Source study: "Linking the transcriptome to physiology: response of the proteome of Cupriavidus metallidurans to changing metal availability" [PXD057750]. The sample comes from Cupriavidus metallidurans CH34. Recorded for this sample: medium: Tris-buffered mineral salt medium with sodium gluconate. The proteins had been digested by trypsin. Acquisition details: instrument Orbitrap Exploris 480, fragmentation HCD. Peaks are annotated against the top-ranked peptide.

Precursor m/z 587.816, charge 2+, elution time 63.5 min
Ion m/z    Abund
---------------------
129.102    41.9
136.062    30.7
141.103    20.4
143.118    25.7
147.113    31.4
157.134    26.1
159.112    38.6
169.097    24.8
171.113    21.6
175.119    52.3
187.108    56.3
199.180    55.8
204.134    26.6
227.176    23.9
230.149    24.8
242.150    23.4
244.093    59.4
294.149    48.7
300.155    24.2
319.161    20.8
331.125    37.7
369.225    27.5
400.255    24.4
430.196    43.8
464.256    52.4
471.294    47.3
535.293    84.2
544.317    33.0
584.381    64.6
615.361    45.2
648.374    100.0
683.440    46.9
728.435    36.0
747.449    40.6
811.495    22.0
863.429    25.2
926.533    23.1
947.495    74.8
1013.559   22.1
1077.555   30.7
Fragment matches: 175.119 y1, 300.155 b3, 544.317 y5, 615.361 y6, 728.435 y7
Possible peptides:
1. GELM[Oxidation]LAAGQIR - good, 90%
PTMs: oxidation on M4; Elemental formula: C49H87N15O16S; Bonds covered: 5 of 10; Organism: Cupriavidus metallidurans; Neutral mass: 1173.617 Da